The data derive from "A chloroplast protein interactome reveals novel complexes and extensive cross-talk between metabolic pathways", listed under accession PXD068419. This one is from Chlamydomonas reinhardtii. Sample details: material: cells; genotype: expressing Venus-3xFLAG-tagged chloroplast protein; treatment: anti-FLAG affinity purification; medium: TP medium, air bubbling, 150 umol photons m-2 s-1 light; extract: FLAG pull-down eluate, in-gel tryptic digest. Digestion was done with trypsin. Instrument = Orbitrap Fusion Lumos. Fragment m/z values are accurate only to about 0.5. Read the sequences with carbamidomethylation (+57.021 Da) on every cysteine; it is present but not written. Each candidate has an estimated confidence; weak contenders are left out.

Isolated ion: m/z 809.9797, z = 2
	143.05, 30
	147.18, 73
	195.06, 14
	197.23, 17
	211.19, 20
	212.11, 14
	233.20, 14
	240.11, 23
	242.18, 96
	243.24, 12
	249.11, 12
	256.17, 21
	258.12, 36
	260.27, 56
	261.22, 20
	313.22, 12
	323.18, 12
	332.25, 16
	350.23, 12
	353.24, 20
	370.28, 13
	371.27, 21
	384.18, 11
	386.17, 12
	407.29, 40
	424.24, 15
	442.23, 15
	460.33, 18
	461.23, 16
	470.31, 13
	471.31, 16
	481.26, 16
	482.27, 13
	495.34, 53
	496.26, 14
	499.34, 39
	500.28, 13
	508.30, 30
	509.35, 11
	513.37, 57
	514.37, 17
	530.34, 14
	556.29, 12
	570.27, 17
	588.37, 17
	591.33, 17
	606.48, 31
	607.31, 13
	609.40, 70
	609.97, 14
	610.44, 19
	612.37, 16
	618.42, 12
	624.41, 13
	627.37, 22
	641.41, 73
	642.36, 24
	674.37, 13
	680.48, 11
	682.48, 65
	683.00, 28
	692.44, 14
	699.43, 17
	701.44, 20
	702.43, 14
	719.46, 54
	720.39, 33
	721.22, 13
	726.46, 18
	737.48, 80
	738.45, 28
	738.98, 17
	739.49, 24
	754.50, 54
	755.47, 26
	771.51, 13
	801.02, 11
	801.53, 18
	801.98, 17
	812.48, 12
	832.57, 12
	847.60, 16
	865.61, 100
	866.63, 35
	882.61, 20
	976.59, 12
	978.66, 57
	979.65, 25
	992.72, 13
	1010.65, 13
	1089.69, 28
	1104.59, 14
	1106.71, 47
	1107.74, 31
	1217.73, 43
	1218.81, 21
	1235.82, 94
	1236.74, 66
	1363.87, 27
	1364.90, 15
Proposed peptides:
- AALKEQIKQTTFLK - 0.99
Modified residues: none | Formula: C74H127N19O21 | Precursor mass error: -0.3 ppm | Bond coverage: 12 of 13 | From protein: Small ribosomal subunit protein uS14c (rps14, Q9GGE2) | Residues: 25-38 | Organism: Chlamydomonas reinhardtii | Precursor neutral mass: 1617.945 Da | Order taken from the database: none
Fragment annotation:
143.05 b2
147.18 y1
242.18 y2-H2O
256.17 b3
260.27 y2
384.18 b4
407.29 y3
495.34 b5-H2O
508.30 y4
509.35 y4 13C
513.37 b5
514.37 b5 13C
609.40 y5
618.42 y10(2+)
624.41 b6-NH3
641.41 b6
642.36 b6 13C
682.48 y11(2+)
719.46 y6-H2O
720.39 y6-H2O 13C
737.48 y6
738.45 y6 13C
738.98 y12(2+)
754.50 b7
755.47 b7 13C
801.02 precursor-H2O(2+)
847.60 y7-H2O
865.61 y7
866.63 y7 13C
882.61 b8
978.66 y8
979.65 y8 13C
992.72 b9-H2O
1010.65 b9
1089.69 y9-NH3
1106.71 y9
1107.74 y9 13C
1235.82 y10
1236.74 y10 13C
1363.87 y11
1364.90 y11 13C